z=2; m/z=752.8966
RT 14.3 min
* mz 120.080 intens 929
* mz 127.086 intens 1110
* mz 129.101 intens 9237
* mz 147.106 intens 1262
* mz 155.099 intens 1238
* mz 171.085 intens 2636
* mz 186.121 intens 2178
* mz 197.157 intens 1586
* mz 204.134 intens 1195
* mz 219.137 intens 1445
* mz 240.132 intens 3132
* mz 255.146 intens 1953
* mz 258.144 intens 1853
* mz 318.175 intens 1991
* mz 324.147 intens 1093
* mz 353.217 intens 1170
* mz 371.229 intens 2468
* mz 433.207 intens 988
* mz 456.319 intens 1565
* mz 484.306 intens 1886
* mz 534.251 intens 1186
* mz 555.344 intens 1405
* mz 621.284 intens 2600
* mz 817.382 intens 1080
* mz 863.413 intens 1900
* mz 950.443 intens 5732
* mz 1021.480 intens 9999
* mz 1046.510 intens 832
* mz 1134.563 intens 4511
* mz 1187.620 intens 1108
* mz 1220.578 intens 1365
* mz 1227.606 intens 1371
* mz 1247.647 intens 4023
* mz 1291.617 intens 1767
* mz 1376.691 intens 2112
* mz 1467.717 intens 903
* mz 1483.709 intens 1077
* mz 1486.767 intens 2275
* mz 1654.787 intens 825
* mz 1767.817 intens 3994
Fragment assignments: 129.101 -> y1-18 | 204.134 -> y2 | 240.132 -> b2-18 | 258.144 -> b2 | 318.175 -> y3 | 353.217 -> b3-18 | 371.229 -> b3 | 433.207 -> y4 | 534.251 -> y5 | 555.344 -> b5 | 621.284 -> y6 | 863.413 -> y8 | 950.443 -> y9 | 1021.480 -> y10 | 1134.563 -> y11 | 1187.620 -> b11 | 1247.647 -> y12 | 1376.691 -> y13
Potential peptides: {"KELIASIESTDNGK": "99%"}
Modified residues: none | Chemical formula: C63H109N17O25 | Mass error: +0.4 ppm | Intensity explained: 62% | Cleavages seen: 11 of 13 | Order taken from the database: I7-E8, G13-K14

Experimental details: For digestion, trypsin was used.